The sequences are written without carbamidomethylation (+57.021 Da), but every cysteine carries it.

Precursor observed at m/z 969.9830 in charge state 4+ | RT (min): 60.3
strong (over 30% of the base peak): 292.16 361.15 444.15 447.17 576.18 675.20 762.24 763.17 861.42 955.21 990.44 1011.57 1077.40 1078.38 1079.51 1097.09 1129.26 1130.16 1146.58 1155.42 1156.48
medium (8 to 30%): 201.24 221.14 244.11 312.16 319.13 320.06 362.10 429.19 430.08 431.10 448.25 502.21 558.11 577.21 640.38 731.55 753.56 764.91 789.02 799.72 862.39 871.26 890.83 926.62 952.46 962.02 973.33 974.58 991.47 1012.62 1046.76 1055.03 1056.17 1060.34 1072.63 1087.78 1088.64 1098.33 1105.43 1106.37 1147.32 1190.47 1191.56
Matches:
1) AEKDPVLGYVVEVEHADGLSTVYQSLSEVSVEQGDK | 0.99
Calculated monoisotopic mass: 3875.8953 Da
Precursor mass error: +2.0 ppm
Bonds covered: 20 of 35
Measured neutral mass: 3875.903 Da
Order not fixed by the main ion series: A1-D4, P5-V6, L7-V10, V11-E14, A16-D17, Y23-S25, G34-K36
Assigned peaks:
319.13  y3
430.08  y4-NH3
444.15  b4
447.17  y4
576.18  y5
577.21  y5 iso1
640.38  b6
675.20  y6
762.24  y7
763.17  y7 iso1
764.91  b14²⁺
861.42  y8
862.39  y8 iso1
926.62  b17²⁺
955.21  b18²⁺
973.33  b9 or y9-NH3
990.44  y9
991.47  y9 iso1
1011.57  b19²⁺
1055.03  b20²⁺
1072.63  b10
1077.40  y10
1078.38  y10 iso1
1105.43  b21²⁺
1106.37  y21²⁺
1155.42  b22²⁺
1190.47  y11
1191.56  y11 iso1

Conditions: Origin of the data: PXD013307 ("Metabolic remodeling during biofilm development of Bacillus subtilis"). The sample was taken from Bacillus subtilis subsp. subtilis NCIB 3610 = ATCC 6051 = DSM 10. Experimental condition: strain: NCIB 3610; material: pellicle biofilm cells; time: 32 h. The protein sample was treated with trypsin for digestion. Fragmentation method: HCD. Fragment m/z values are accurate only to about 0.5.